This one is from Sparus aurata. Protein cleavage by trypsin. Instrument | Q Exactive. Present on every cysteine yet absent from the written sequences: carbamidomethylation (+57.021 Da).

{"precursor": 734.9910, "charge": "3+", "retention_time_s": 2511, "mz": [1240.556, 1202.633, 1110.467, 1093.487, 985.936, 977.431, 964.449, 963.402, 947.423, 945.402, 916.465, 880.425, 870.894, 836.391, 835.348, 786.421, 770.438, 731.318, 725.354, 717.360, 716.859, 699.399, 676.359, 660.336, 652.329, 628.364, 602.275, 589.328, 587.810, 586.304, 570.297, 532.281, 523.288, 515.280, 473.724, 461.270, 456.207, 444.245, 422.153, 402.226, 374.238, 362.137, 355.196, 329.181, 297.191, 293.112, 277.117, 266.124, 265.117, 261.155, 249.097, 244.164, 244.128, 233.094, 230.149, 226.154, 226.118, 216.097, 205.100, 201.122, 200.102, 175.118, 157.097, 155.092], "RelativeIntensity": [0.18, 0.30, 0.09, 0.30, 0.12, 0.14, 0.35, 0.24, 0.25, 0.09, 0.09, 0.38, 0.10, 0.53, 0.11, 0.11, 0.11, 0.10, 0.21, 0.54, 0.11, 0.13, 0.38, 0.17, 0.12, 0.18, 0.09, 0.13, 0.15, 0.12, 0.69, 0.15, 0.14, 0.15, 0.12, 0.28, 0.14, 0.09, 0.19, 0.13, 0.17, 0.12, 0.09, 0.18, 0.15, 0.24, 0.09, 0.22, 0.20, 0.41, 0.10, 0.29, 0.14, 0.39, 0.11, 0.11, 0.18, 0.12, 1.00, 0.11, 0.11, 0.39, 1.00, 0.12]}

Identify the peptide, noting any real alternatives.
TMETKDEQFEQCSQSLNK
Posterior probability: 0.99

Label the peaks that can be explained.
201.12 (int(SL)), 205.10 (a2), 216.10 (int(SQ)), 230.15 (int(TK)), 233.09 (b2), 244.13 (y2-17), 261.16 (y2), 277.12 (int(FE)), 329.18 (int(QSL)), 362.14 (b3), 374.24 (y3), 444.25 (y4-17), 461.27 (y4), 473.72 (y8-18^2+), 589.33 (y5), 676.36 (y6), 835.35 (b7), 836.39 (y7), 870.89 (y14^2+), 945.40 (b8-18), 947.42 (y8-17), 963.40 (b8), 964.45 (y8), 977.43 (y16-17^2+), 985.94 (y16^2+), 1093.49 (y9), 1110.47 (b9), 1240.56 (y10)

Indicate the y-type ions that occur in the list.
y2, y3, y4, y5, y6, y7, y8, y9, y10, y14 and y16.

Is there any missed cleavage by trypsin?
Cleavage was missed after K5, for a total of 1.